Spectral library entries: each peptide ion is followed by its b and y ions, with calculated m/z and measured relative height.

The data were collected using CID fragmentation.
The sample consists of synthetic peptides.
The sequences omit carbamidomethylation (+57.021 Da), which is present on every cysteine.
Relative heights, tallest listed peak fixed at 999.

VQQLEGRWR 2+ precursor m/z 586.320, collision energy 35
175.119 255 y1
228.134 361 b2
287.664 213 y4^2+
356.193 383 b3
361.198 383 y2
406.225 42 b7^2+
408.727 85 y6^2+
469.277 234 b4
472.757 425 y7^2+
499.264 106 b8^2+
517.299 85 y3
536.786 340 y8^2+
574.321 999 y4
598.320 64 b5
703.363 170 y5
811.442 404 b7
816.448 170 y6
944.506 170 y7
997.521 319 b8

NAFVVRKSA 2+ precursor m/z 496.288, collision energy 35
177.087 40 y2
186.087 120 b2
280.679 10 y5^2+
305.182 60 y3
330.214 30 y6^2+
333.156 529 b3
403.748 999 y7^2+
408.248 40 b7^2+
432.224 100 b4
439.266 330 y8^2+
451.764 230 b8^2+
461.283 390 y4
531.293 30 b5
560.352 569 y5
659.420 759 y6
687.394 80 b6
806.488 589 y7
815.489 140 b7
877.525 10 y8

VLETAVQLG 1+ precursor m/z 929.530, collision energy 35
416.250 10 y4
514.287 80 b5
588.335 20 y6
613.356 210 b6
717.378 20 y7
741.414 290 b7
854.498 999 b8